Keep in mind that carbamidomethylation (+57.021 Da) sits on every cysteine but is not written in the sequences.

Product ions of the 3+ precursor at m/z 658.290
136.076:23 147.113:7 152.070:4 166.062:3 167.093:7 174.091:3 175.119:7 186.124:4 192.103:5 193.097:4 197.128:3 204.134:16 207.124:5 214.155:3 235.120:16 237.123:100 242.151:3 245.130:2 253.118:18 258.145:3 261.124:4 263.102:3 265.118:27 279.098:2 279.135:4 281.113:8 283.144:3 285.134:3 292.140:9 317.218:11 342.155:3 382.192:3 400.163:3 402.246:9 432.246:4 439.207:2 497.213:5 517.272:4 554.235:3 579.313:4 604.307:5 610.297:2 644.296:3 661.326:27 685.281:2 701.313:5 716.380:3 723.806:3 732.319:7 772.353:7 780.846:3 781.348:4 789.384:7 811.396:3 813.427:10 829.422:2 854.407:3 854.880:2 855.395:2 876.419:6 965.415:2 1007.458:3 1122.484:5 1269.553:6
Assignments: no ion series assigned
ID: no confident match

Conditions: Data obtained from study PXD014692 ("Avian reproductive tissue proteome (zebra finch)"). The sample was obtained from Taeniopygia guttata. Sample details: run type: fraction series; extract: RIPA buffer protein extract, SDS-PAGE in-gel tryptic digest. The enzyme used for digestion was trypsin. Acquisition details: instrument Q Exactive, fragmentation HCD.